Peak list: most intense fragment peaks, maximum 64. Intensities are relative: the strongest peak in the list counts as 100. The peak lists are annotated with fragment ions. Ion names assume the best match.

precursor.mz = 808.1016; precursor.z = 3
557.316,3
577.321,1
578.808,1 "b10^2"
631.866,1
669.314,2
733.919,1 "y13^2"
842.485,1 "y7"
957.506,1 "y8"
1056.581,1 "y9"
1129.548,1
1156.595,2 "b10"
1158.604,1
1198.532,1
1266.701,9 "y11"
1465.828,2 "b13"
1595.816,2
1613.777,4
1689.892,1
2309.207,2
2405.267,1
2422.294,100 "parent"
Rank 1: NLRETNLDSLPLVDTHSKRTL
How sure: 90%
Mods: none; Theoretical neutral mass: 2421.2976 Da; Mass error: -6.0 ppm; Bond coverage: 5 of 20; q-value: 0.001; Species: Homo sapiens; Observed mass: 2421.283 Da; Stretches of unproven order: N1-D8, S9-L10, P11-L12, T15-L21

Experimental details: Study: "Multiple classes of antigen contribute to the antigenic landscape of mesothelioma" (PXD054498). Species: Homo sapiens. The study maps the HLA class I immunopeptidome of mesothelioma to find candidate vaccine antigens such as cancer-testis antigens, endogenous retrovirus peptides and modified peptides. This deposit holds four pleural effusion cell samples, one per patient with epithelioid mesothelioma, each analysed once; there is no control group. The sample: material: pleural effusion cells; clinical group: epithelioid malignant pleural mesothelioma; extract: HLA class I peptides (W6/32 immunoprecipitation). Note that the peptides were measured with no protease digestion. Spectra from Bruker Daltonics timsTOF series.